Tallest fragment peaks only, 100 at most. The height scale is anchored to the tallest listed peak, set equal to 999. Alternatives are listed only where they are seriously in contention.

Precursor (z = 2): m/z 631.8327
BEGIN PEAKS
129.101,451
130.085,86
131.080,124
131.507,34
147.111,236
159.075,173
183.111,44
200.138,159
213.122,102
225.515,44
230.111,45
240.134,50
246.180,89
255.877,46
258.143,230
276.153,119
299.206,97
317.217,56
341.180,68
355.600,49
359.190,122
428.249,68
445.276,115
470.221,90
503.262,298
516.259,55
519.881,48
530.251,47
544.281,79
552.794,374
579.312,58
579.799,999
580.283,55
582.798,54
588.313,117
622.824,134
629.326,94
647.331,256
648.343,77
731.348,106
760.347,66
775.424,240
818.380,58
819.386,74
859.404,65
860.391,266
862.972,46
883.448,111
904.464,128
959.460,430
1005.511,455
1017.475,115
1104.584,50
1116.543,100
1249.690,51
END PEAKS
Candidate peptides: {"SAVTEKSDQAVK": 0.99}
Calculated monoisotopic mass: 1261.6514 Da
Precursor mass error: -0.4 ppm
Explained intensity: 72%
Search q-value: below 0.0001
Protein match: Uncharacterized protein (CLOSTASPAR_06225, C0DAC2)
Measured neutral mass: 1261.651 Da
Residues whose order the peaks leave open: S7-D8
Labelled peaks: y1-H2O (129.101), y1-NH3 (130.085), a2 (131.080), y1 (147.111), b2 (159.075), b3-H2O (240.134), y2 (246.180), b3 (258.143), y3-H2O (299.206), y3 (317.217), b4-H2O (341.180), b4 (359.190), y4-NH3 (428.249), y4 (445.276), b5-H2O (470.221), y9 2+ (503.262), y10-NH3 2+ (544.281), y10 2+ (552.794), y11-H2O 2+ (579.312), y11-NH3 2+ (579.799), y11 2+ (588.313), parent-H2O 2+ (622.824), y6-H2O (629.326), y6 (647.331), y7 (775.424), b8 (818.380), y8 (904.464), y9 (1005.511), b10 (1017.475), y10 (1104.584), b11 (1116.543)

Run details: Sample conditions: material: cell lysate; treatment: vehicle (DMSO); time: 4 h. The peptides come from proteins digested with trypsin. The spectra were recorded on Orbitrap Fusion.